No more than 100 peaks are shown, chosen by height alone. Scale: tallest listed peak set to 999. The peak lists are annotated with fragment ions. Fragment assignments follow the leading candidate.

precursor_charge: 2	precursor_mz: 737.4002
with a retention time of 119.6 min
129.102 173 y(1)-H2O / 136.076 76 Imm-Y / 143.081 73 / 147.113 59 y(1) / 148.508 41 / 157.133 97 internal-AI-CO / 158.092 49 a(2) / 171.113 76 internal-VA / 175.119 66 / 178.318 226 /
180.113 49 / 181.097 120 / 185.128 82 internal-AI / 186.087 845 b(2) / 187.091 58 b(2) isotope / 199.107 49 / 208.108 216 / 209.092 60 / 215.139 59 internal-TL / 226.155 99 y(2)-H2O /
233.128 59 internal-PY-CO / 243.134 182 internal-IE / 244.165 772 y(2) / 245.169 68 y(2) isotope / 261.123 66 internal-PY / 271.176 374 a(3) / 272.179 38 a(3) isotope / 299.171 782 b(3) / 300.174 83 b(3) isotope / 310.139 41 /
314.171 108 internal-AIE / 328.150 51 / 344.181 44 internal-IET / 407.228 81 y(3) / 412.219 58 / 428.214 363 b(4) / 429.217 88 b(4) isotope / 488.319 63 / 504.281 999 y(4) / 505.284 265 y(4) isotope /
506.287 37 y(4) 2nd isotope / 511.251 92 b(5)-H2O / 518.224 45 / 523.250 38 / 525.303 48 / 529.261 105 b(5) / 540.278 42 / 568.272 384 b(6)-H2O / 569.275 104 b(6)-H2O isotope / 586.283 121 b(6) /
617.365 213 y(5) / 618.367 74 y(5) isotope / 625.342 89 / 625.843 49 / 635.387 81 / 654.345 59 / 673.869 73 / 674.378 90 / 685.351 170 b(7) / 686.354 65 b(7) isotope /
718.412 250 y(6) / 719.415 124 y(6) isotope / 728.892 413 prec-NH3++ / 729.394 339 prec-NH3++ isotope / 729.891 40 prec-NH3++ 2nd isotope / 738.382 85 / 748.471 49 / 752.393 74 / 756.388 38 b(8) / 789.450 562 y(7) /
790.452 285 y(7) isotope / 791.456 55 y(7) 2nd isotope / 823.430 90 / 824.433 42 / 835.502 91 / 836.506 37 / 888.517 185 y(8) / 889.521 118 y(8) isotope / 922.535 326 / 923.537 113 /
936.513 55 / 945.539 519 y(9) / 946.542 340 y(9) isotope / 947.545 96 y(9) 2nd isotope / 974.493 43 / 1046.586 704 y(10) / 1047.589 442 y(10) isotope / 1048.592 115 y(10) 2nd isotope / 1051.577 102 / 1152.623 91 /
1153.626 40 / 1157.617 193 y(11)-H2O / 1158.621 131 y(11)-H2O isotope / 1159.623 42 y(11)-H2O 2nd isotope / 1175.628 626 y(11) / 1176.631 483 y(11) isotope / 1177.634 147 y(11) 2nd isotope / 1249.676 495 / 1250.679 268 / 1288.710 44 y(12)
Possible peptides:
1) [Carbamyl]-AAIETGVATLPYPK | 90%
Chemical formula: C67H108N16O21
Precursor mass error: -1.1 ppm
Matched intensity: 79%
Residues whose order the peaks leave open: A1-A2

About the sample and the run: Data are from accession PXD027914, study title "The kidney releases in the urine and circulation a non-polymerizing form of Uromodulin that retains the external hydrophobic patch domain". Immunoprecipitation with anti-THP+EHP antibody; urea denaturation, TCEP reduction, chloroacetamide alkylation, PNGase F deglycosylation, trypsin/LysC or chymotrypsin digestion, C18 cleanup; Orbitrap Fusion Lumos (CID or EThcD) or Exploris 480 with FAIMS. Sample details: organism: Homo sapiens; method: Orbitrap Fusion Lumos, trypsin digest, EThcD. The proteins had been digested by trypsin. Precursors were fragmented using HCD.